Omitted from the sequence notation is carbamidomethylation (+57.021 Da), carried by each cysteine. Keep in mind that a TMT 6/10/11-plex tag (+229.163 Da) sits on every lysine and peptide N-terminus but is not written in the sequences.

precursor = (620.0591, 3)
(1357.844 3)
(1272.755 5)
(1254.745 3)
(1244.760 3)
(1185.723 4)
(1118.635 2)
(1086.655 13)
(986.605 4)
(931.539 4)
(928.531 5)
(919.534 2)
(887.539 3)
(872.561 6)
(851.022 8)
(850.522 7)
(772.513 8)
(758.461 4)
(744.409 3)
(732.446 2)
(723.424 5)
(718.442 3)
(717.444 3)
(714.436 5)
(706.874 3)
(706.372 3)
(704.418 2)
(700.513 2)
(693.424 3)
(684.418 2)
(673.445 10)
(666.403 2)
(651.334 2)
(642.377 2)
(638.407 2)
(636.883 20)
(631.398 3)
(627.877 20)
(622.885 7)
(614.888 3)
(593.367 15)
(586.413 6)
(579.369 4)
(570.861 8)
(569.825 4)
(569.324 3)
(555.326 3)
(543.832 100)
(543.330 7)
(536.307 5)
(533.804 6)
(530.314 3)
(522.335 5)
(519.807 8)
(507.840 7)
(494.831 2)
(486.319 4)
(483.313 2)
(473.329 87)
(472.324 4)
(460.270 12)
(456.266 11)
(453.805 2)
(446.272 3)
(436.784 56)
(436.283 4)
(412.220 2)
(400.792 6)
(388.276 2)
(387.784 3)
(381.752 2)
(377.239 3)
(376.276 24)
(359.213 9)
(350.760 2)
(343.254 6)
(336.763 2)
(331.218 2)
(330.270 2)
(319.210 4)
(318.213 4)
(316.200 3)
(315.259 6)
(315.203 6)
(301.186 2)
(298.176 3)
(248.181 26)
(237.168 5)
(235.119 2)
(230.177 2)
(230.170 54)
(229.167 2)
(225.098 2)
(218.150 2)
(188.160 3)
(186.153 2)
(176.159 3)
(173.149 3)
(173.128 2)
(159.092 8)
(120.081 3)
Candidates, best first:
1. IKGDVDVSLPK	0.99
Elemental formula: C76[13C]12H151N16[15N]3O23
Error: +0.6 ppm
Share of listed intensity explained: 62%
Cleavages seen: 9 of 10
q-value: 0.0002
Marked peaks: tag ion at 230.170, y2^2+ at 237.168, internal SLP at 298.176, a1 at 315.259, b1 at 343.254, b2^2+ at 350.760, y1 at 376.276, b4^2+ at 436.784, y2 at 473.329, b5^2+ at 486.319, internal KGD at 530.314, b6^2+ at 543.832, y3 at 586.413, b7^2+ at 593.367, b8-H2O^2+ at 627.877, b8^2+ at 636.883, y4 at 673.445, b9-H2O^2+ at 684.418, b9^2+ at 693.424, b2 at 700.513, y10^2+ at 758.461, y5 at 772.513, b4 at 872.561, y6 at 887.539, y7 at 986.605, b6 at 1086.655, b7 at 1185.723, a8 at 1244.760, b8-H2O at 1254.745, b8 at 1272.755

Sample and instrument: Source species: Rattus norvegicus. Sample details: material: whole brain. The sample was digested using trypsin. The instrument in this experiment was Orbitrap Fusion; ions were fragmented by HCD.